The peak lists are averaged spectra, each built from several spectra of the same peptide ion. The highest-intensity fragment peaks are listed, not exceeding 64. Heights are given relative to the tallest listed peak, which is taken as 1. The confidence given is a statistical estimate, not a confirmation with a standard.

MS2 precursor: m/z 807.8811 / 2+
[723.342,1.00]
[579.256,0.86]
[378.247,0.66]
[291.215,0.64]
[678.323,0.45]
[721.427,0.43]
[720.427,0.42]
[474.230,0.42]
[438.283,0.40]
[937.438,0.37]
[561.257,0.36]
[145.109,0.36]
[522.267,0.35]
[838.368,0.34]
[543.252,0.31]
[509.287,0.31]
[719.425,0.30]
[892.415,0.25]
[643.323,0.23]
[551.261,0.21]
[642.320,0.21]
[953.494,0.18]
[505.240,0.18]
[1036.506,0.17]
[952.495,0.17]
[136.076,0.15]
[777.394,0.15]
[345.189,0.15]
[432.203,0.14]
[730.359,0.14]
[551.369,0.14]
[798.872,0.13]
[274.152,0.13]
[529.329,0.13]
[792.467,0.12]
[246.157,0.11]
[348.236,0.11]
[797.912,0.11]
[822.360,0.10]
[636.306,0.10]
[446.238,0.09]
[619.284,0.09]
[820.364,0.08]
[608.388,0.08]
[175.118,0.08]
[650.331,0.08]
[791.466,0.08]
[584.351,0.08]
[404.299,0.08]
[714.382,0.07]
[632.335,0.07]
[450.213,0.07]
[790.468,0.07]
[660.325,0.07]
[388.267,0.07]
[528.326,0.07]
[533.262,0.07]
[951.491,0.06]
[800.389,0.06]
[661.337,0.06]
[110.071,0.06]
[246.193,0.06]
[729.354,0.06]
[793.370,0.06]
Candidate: (itraq4)-MSSEVVDSNPYSR - very strong, 99%
Modifications: an iTRAQ 4-plex tag on the N-terminus
Molecular formula: C64[13C]3H107N18[15N]O25S
Intensity explained: 42%
Bonds covered: 8 of 12
Residues whose order the peaks leave open: M1-S3, P10-S12
Annotated peaks:
[723.342,1.00] <y6+>
[579.256,0.86] <b4+>
[378.247,0.66] <unassigned>
[291.215,0.64] <unassigned>
[678.323,0.45] <b5+>
[721.427,0.43] <unassigned>
[720.427,0.42] <unassigned>
[474.230,0.42] <unassigned>
[438.283,0.40] <unassigned>
[937.438,0.37] <y8+>
[561.257,0.36] <unassigned>
[145.109,0.36] <tag ion>
[522.267,0.35] <y4+>
[838.368,0.34] <y7+>
[543.252,0.31] <unassigned>
[509.287,0.31] <unassigned>
[719.425,0.30] <unassigned>
[892.415,0.25] <b7+>
[643.323,0.23] <unassigned>
[551.261,0.21] <a4+>
[642.320,0.21] <unassigned>
[953.494,0.18] <unassigned>
[505.240,0.18] <y4-NH3+>
[1036.506,0.17] <y9+>
[952.495,0.17] <unassigned>
[136.076,0.15] <immonium Y>
[777.394,0.15] <b6+>
[345.189,0.15] <unassigned>
[432.203,0.14] <b3-H2O+>
[730.359,0.14] <unassigned>
[551.369,0.14] <unassigned>
[798.872,0.13] <precursor-H2O++>
[274.152,0.13] <unassigned>
[529.329,0.13] <unassigned>
[792.467,0.12] <unassigned>
[246.157,0.11] <unassigned>
[348.236,0.11] <unassigned>
[797.912,0.11] <unassigned>
[822.360,0.10] <unassigned>
[636.306,0.10] <y5+>
[446.238,0.09] <unassigned>
[619.284,0.09] <y5-NH3+>
[820.364,0.08] <y7-H2O+>
[608.388,0.08] <unassigned>
[175.118,0.08] <y1+>
[650.331,0.08] <a5+>
[791.466,0.08] <unassigned>
[584.351,0.08] <unassigned>
[404.299,0.08] <unassigned>
[714.382,0.07] <unassigned>
[632.335,0.07] <unassigned>
[450.213,0.07] <b3+>
[790.468,0.07] <unassigned>
[660.325,0.07] <unassigned>
[388.267,0.07] <unassigned>
[528.326,0.07] <unassigned>
[533.262,0.07] <unassigned>
[951.491,0.06] <unassigned>
[800.389,0.06] <unassigned>
[661.337,0.06] <unassigned>
[110.071,0.06] <unassigned>
[246.193,0.06] <unassigned>
[729.354,0.06] <unassigned>
[793.370,0.06] <unassigned>

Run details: Sample species: Plasmodium falciparum. Fragmentation = HCD.